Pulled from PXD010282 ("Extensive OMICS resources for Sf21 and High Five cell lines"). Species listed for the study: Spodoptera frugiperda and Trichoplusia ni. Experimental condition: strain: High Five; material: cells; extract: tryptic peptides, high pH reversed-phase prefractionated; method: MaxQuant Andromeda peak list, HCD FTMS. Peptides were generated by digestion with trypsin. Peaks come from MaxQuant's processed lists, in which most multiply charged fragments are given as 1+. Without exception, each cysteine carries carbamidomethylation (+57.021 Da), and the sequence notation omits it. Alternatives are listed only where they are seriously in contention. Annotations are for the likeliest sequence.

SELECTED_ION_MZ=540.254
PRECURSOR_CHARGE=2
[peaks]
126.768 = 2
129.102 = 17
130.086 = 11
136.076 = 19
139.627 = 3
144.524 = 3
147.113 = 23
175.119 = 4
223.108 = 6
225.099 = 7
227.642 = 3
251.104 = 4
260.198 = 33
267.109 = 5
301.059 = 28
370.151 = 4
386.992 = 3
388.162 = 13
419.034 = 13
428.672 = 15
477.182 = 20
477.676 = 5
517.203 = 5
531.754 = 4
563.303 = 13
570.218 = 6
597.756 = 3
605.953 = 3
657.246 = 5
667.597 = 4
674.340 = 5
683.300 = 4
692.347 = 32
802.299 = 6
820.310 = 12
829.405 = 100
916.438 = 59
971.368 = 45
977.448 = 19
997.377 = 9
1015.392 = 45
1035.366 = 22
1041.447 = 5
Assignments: {"y1 +K": 147.113, "y2 +L": 260.198, "y5 +SSE": 563.303, "y6 +E": 692.347, "y7 +H": 829.405, "y8 +S": 916.438, "b2 +YS": 251.104, "b3 +H": 388.162, "b4 +E": 517.203, "b7 +SSE": 820.310, "y1-H2O": 129.102, "y1-NH3": 130.086, "y6-H2O": 674.340, "b3-H2O": 370.151, "b7-H2O": 802.299, "a2": 223.108, "SH internal": 225.099, "HE internal": 267.109, "imm Y": 136.076}
Rank 1: YSHESSELK [99%]
Monoisotopic mass: 1078.4931 Da; Bonds covered: 6 of 8; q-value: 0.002; Observed mass: 1078.493 Da